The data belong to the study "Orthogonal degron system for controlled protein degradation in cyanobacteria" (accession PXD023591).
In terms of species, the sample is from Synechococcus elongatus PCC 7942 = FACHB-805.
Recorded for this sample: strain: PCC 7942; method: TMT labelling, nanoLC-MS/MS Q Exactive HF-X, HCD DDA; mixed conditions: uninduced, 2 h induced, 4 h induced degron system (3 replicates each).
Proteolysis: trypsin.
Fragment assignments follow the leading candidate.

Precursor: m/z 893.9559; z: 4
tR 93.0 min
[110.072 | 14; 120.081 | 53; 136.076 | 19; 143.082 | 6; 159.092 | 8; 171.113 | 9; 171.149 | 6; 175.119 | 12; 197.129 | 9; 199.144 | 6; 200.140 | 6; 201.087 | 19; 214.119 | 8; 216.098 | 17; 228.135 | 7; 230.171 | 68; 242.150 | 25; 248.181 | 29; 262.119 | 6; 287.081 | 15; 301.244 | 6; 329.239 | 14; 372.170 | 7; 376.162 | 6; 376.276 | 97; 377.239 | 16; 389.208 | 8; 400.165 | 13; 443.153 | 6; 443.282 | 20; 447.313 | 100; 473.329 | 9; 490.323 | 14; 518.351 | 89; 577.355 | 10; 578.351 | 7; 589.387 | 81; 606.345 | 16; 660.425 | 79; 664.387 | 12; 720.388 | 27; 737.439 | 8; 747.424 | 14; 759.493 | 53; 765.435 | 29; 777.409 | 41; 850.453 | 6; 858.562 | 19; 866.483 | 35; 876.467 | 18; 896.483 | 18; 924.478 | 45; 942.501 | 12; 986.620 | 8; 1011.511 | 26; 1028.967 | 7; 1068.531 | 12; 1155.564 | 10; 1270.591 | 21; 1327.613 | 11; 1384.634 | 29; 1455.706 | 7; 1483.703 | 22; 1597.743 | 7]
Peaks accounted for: y1 +K(+229.16) = 376.276; y2 +A = 447.313; y3 +A = 518.351; y4 +A = 589.387; y5 +A = 660.425; y6 +V = 759.493; y7 +V = 858.562; y8 +Q = 986.620; b1 +(+229.16)-V = 329.239; b2 +N = 443.282; b3 +Y = 606.345; b4 +N = 720.388; b5 +G = 777.409; b6 +F = 924.478; b7 +S = 1011.511; b8 +G = 1068.531; b9 +S = 1155.564; b10 +D = 1270.591; b11 +G = 1327.613; b12 +G = 1384.634; b13 +V = 1483.703; b14 +N = 1597.743; a1 = 301.244; a3 = 578.351; a6 = 896.483; a13 = 1455.706; AA internal = 143.082; VA internal = 171.113; VV-CO internal = 171.149; VV internal = 199.144; QV-CO internal = 200.140; AE internal = 201.087; VN internal = 214.119; NT internal = 216.098; QV internal = 228.135; LQ internal = 242.150; NF internal = 262.119; NNF internal = 376.162; imm(F) = 120.081; imm(Y) = 136.076; tag ion = 230.171
Potential peptides: {"(+229.16)-VNYNGFSGSDGGVNTNNFAEAELQVVAAAAK(+229.16)": "99%"}
Modifications: a TMT 6/10/11-plex tag on the N-terminus and a TMT 6/10/11-plex tag on K31
Monoisotopic mass: 3571.7949 Da
Matched intensity: 78%
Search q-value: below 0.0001
Source protein: Photosystem I reaction center subunit IV (psaE, Q31NL7)
Protein's organism: Synechococcus elongatus
Order not fixed by the main ion series: T15-L23